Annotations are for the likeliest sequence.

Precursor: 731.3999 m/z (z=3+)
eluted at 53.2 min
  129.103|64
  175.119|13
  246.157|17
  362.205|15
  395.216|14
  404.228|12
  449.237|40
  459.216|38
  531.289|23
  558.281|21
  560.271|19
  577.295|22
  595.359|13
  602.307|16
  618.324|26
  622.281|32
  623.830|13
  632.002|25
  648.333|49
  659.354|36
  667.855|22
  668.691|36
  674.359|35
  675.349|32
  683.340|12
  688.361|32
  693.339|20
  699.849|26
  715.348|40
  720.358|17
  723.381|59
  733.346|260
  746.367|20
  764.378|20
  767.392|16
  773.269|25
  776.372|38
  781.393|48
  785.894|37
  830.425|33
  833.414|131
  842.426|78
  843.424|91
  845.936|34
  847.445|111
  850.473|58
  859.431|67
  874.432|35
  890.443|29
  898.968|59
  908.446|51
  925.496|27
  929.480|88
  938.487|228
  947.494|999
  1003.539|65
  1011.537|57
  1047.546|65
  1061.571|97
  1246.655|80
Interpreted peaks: {"362.205": "y4", "449.237": "y5 +S", "577.295": "y6 +Q", "648.333": "y7 +A", "833.414": "y9 +GQ", "1047.546": "y11 +TI", "842.426": "y16^2", "898.968": "y17^2 +I", "947.494": "y18^2 +P", "632.002": "y18^3", "1011.537": "y19^2 +K", "129.103": "y1-H2O", "560.271": "y6-NH3", "929.480": "y10-NH3", "938.487": "y18-H2O^2", "595.359": "int PILDR"}
Sequence: GIKPILDRHDTIGQAQSGTGK (0.99)
Molecular formula: C93H158N30O31
Monoisotopic mass: 2191.1709 Da
Explained intensity: 52%
Bond coverage: 10 of 20
Residues whose order the peaks leave open: G1-I2, L6-D10, T11-I12, G13-Q14, G18-K21

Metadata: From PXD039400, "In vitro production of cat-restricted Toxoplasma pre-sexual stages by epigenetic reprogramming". The study's record names Homo sapiens and Toxoplasma gondii RH. Sample conditions: strain: RH AP2XII-1 mAID / AP2XI-2 mAID; material: infected human foreskin fibroblast cells; genotype: AP2XII-1 and AP2XI-2 conditional double knockdown (auxin-inducible degron); treatment: indole-3-acetic acid (AP2 depletion); time: 48 h; medium: DMEM with 10% fetal bovine serum. Proteins were digested with trypsin. Spectrometer: Q Exactive HF.